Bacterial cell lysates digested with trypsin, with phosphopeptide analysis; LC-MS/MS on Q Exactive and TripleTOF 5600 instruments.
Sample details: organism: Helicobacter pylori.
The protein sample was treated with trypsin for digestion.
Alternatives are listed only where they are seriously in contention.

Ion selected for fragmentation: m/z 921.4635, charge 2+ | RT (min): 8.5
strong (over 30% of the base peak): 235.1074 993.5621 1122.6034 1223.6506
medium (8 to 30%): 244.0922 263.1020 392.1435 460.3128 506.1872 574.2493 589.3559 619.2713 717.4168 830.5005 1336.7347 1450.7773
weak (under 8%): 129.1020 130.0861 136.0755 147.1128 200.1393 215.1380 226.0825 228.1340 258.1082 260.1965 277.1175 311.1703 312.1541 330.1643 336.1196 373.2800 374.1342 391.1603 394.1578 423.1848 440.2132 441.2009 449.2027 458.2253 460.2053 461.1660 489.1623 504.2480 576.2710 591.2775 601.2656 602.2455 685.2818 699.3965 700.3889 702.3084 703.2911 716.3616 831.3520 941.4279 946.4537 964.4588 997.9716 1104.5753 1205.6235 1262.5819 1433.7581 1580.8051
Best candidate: DFENLTEYLQESLLK 0.99
Chemical formula: C83H128N18O29; Theoretical neutral mass: 1840.9095 Da; Precursor error: +1.6 ppm; Bonds covered: 13 of 14; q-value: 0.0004
Annotation:
147.11  y(1)
260.20  y(2)
373.28  y(3)
460.31  y(4)
589.36  y(5)
717.42  y(6)
830.50  y(7)
993.56  y(8)
1122.60  y(9)
1223.65  y(10)
1336.73  y(11)
1450.78  y(12)
263.10  b(2)
392.14  b(3)
506.19  b(4)
619.27  b(5)
129.10  y(1)-H2O
130.09  y(1)-NH3
699.40  y(6)-H2O
700.39  y(6)-NH3
1433.76  y(12)-NH3
374.13  b(3)-H2O
489.16  b(4)-NH3
601.27  b(5)-H2O
602.25  b(5)-NH3
702.31  b(6)-H2O
703.29  b(6)-NH3
831.35  b(7)-H2O
235.11  a(2)
591.28  a(5)
200.14  int(NL-CO)
215.14  int(LT)
226.08  int(EN-H2O)
228.13  int(NL)
244.09  int(EN)
258.11  int(QE)
277.12  int(FE)
312.15  int(ESL-H2O)
330.16  int(ESL)
391.16  int(FEN)
394.16  int(TEY)
458.23  int(ENLT)
504.25  int(FENL)
136.08  imm(Y)